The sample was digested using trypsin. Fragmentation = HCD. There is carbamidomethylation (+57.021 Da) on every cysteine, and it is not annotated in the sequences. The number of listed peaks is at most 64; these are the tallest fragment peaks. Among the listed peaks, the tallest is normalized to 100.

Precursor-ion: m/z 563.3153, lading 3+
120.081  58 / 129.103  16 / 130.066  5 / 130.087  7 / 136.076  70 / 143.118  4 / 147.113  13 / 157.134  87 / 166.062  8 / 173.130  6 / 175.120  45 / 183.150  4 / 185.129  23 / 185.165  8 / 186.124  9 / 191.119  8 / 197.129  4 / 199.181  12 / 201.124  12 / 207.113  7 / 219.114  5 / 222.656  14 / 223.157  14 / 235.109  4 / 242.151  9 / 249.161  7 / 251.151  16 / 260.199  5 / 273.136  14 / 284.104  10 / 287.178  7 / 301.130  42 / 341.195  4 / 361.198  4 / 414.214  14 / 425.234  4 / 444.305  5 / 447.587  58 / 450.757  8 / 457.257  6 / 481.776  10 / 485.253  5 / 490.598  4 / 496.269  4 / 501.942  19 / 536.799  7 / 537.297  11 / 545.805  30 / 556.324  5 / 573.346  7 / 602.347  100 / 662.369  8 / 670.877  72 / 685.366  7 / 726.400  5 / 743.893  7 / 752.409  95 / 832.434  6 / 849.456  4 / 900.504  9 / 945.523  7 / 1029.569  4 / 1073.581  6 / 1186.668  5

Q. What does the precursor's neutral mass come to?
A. Using (m/z − 1.00728) × 3, the mass is 1686.924 Da.

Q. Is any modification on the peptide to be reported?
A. None to report.

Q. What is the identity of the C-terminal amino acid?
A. Arginine, written R.

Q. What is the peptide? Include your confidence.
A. AIYHLQLFEELRR
Assignment confidence: firm, 99%
Other possibilities: n/a

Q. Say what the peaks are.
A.
120.081,imm(F)
136.076,imm(Y)
157.134,a2
175.120,y1
185.129,b2
222.656,y3++
223.157,int(HL-CO)
242.151,int(LQ)
251.151,int(HL)
273.136,int(YH-CO)
287.178,y4++
301.130,int(YH)
414.214,int(IYH)
425.234,y6++
444.305,y3
447.587,y10+++
457.257,a4
481.776,y7++
485.253,b4
501.942,y11+++
536.799,y8-H2O++
537.297,y8-NH3++
545.805,y8++
556.324,y4-NH3
573.346,y4
602.347,y9++
662.369,y10-NH3++
670.877,y10++
685.366,y5-NH3
726.400,b6
743.893,y11-NH3++
752.409,y11++
832.434,y6-NH3
849.456,y6
945.523,y7-NH3
1073.581,y8-NH3
1186.668,y9-NH3